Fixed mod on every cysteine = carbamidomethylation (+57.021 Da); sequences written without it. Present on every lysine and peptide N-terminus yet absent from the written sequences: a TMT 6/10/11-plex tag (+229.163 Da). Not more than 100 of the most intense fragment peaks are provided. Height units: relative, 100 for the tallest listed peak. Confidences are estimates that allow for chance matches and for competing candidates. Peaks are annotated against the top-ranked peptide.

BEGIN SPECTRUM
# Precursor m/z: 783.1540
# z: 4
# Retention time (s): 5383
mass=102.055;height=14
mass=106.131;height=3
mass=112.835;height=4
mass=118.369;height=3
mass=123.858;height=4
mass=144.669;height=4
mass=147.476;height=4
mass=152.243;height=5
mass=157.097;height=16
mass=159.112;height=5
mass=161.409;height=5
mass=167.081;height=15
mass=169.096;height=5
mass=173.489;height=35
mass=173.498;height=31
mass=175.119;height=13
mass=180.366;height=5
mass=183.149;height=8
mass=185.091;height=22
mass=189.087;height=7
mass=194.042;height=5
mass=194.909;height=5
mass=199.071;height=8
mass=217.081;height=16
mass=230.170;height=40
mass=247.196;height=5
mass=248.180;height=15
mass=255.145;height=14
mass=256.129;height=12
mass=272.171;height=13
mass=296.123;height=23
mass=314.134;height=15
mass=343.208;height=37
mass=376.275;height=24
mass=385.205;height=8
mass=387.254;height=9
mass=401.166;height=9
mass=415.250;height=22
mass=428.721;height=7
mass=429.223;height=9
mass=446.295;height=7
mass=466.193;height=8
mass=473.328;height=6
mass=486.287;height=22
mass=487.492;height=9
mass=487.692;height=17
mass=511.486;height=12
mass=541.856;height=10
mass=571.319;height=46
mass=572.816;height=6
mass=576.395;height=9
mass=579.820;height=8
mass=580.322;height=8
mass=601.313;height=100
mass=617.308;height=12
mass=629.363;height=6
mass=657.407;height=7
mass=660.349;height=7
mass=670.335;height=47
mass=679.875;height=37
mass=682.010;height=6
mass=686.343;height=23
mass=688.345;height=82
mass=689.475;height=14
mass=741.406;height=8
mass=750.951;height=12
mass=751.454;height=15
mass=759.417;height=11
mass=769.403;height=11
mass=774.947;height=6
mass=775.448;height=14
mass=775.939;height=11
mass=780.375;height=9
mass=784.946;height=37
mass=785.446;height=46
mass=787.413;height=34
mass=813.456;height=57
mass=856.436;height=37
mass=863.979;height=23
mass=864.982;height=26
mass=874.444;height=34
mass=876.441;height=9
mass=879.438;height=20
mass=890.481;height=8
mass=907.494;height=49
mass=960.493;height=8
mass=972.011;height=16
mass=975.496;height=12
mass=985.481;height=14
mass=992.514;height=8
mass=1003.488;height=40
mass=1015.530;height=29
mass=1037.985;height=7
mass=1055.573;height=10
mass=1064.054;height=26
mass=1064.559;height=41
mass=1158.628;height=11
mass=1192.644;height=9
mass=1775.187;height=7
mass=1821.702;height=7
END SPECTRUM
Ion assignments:
mz,ion
175.119,y1 +R
272.171,y2 +P
343.208,y3 +A
571.319,y5 +VE
686.343,y6 +D
1158.628,y8 +KD
579.820,y8++
679.875,y10++ +TV
784.946,y12++ +PI
813.456,y13++ +G
863.979,y14++ +T
907.494,y15++ +S
972.011,y16++ +E
1015.530,y17++ +S
1064.054,y18++ +P
415.250,b2 +NA
486.287,b3 +A
601.313,b4 +D
688.345,b5 +S
787.413,b6 +V
874.444,b7 +S
1003.488,b8 +E
255.145,y2-NH3
775.939,y12-H2O++
670.335,b5-H2O
769.403,b6-H2O
856.436,b7-H2O
985.481,b8-H2O
387.254,a2
660.349,a5
759.417,a6
975.496,a8
157.097,PS-CO internal
167.081,PS-H2O internal
169.096,AP internal
185.091,PS internal
189.087,ST internal
199.071,SE-H2O internal
217.081,SE internal
256.129,TGP internal
296.123,SEP-H2O internal
314.134,SEP internal
401.166,SEPS internal
102.055,imm. E
230.170,cleaved tag
580.322,y8++ isotope
785.446,y12++ isotope
1064.559,y18++ isotope
Leading candidate: NAADSVSEPSESTGPITVKDDVEAPR
Chance of being right: 99%
Runners-up: n/a
Chemical formula: C126[13C]8H219N33[15N]2O50
Precursor error: -0.3 ppm
Matched intensity: 71%
Neutral mass: 3128.587 Da

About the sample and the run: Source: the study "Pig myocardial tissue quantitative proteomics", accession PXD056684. The analysed material came from Sus scrofa domesticus. The sample: strain: Large White; material: myocardial tissue. Enzymatic digestion was performed using trypsin. Spectra from Orbitrap Fusion, fragmentation method HCD.